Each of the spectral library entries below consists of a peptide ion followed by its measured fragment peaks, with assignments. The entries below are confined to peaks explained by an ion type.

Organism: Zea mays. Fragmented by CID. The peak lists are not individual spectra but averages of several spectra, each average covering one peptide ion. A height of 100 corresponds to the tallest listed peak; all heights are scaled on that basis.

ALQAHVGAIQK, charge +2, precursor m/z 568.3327
258.1395 20 y2-NH3
275.1660 12 y2
376.7175 12 y7++
384.2164 14 b4
388.2481 10 y3
412.2349 10 y8++
459.2838 9 y4
467.7526 21 y9-NH3++
476.2637 30 y9++
493.2780 29 a5
516.3055 60 y5
521.2741 41 b5
532.8055 25 y10++
559.8100 17 precursor-NH3++
592.3457 12 a6
598.3468 9 y6-NH3
615.3723 57 y6
620.3413 51 b6
660.3367 11 b7-NH3
720.4031 15 a8
735.4055 8 y7-NH3
748.3974 100 b8
752.4293 94 y7
806.4360 14 y8-NH3
823.4655 91 y8
833.4861 13 a9
861.4811 78 b9
934.4987 22 y9-NH3
951.5231 50 y9
989.5387 28 b10
Confidence: 99%